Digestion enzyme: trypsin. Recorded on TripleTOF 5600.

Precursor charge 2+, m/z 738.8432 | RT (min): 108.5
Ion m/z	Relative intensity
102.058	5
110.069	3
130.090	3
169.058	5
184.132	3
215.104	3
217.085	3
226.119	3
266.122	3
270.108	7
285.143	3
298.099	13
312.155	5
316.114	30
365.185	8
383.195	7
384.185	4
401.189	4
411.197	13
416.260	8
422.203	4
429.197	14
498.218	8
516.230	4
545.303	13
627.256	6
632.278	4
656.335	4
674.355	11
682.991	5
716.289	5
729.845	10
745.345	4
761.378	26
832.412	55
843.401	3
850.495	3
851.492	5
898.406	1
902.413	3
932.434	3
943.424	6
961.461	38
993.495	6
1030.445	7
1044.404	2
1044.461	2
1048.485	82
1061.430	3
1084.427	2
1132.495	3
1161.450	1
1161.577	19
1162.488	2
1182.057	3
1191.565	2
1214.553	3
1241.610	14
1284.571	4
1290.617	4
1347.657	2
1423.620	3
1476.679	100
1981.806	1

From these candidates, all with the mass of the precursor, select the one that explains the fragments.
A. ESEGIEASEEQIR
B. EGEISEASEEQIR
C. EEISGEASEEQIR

B fits best. b and y ions that find a matching peak: 10 for A, 14 for B and 9 for C.

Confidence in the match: 0.99
Marked peaks:
precursor 1476.679
y(9) 1048.485
y(7) 832.412
y(8) 961.461
b(3) 316.114
y(6) 761.378
y(10) 1161.577
b(4) 429.197
y(4) 545.303
b(3)-H2O 298.099
y(5) 674.355
precursor-H2O²⁺ 729.845
b(5)-H2O 498.218
y(3) 416.260
b(6)-H2O 627.256
b(2)-H2O 169.058
b(5) 516.230
b(12)-H2O 1284.571
y(11) 1290.617
y(5)-H2O 656.335
b(10) 1061.430
y(12) 1347.657